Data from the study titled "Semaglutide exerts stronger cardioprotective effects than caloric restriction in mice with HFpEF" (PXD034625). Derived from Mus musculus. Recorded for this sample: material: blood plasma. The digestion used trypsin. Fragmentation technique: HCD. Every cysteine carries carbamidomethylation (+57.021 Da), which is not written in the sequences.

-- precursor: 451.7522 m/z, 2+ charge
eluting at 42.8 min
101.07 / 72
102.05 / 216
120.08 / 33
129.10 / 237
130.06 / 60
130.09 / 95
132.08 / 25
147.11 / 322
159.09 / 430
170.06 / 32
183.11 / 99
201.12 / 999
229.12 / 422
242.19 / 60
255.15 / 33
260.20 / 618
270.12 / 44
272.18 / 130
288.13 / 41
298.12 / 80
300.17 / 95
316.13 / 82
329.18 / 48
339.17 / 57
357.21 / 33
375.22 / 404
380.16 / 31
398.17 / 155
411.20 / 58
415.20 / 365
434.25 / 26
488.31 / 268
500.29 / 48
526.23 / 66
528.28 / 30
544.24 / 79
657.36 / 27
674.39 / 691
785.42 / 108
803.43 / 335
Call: VEWLDLK
Assignment confidence: 99%
Mods: none; Monoisotopic mass: 901.4909 Da; Share of listed intensity explained: 89%; Bond coverage: 6 of 6; Protein: Butyrophilin-like protein 10 (Btnl10, Q9JK39); Protein positions: 179-185; Protein's organism: Mus musculus; Neutral mass: 901.490 Da; Residues the ladder does not order: none
Annotation:
101.07 / 72 unassigned
102.05 / 216 E immonium
120.08 / 33 unassigned
129.10 / 237 y1-H2O
130.06 / 60 unassigned
130.09 / 95 y1-NH3
132.08 / 25 unassigned
147.11 / 322 y1
159.09 / 430 W immonium
170.06 / 32 unassigned
183.11 / 99 unassigned
201.12 / 999 a2
229.12 / 422 b2
242.19 / 60 y2-H2O
255.15 / 33 unassigned
260.20 / 618 y2
270.12 / 44 unassigned
272.18 / 130 int(WL-CO)
288.13 / 41 int(EW-CO)
298.12 / 80 int(EW-H2O)
300.17 / 95 int(WL)
316.13 / 82 int(EW)
329.18 / 48 y5-NH3(2+)
339.17 / 57 unassigned
357.21 / 33 y3-H2O
375.22 / 404 y3
380.16 / 31 unassigned
398.17 / 155 unassigned
411.20 / 58 unassigned
415.20 / 365 b3
434.25 / 26 unassigned
488.31 / 268 y4
500.29 / 48 a4
526.23 / 66 unassigned
528.28 / 30 b4
544.24 / 79 int(EWLD)
657.36 / 27 y5-NH3
674.39 / 691 y5
785.42 / 108 y6-H2O
803.43 / 335 y6